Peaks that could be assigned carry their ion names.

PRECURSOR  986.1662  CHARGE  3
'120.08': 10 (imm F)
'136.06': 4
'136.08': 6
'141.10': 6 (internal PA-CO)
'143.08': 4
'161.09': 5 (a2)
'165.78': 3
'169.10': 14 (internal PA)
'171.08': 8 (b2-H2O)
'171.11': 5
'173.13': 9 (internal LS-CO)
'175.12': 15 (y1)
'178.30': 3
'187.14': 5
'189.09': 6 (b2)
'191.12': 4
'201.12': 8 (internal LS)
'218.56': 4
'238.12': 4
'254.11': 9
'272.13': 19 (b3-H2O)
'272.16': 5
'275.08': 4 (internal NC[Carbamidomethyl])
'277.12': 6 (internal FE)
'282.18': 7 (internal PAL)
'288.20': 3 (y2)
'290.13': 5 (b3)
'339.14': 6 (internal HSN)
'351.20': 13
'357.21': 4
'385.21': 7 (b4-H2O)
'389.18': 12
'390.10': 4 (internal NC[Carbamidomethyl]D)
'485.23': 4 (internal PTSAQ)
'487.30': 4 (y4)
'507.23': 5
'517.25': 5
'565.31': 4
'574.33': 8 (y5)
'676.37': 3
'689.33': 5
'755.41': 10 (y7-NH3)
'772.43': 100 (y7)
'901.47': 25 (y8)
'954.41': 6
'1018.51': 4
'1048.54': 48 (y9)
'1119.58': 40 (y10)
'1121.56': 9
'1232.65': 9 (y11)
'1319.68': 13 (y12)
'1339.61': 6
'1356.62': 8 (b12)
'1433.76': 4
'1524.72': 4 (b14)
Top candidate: TSTLNC[Carbamidomethyl]DLIHSNPALSLAFEPTSAQLR
Conf.: 99%
Molecular formula: C127H206N36O43S
Precursor mass error: +0.3 ppm
Share of listed intensity explained: 75%
Bonds covered: 14 of 26
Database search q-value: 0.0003
Source protein: DUF4394 domain-containing protein (PROFUN_00346, A0A2P6NY77)
Species: Planoprotostelium fungivorum
Residues whose order the peaks leave open: T1-S2, L4-N12, P13-A14, P21-T22, A24-Q25

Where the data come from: The study's record names Lodderomyces parapsilosis and Planoprotostelium fungivorum. Conditions of this sample: material: amoeba trophozoite cytoplasmic granules; medium: 2 mM phosphate buffer with Candida parapsilosis as food; extract: 2% acetic acid extract of membrane pellet, 10 kDa concentrated. The enzyme used for digestion was trypsin. Mass spectrometer used: Q Exactive HF.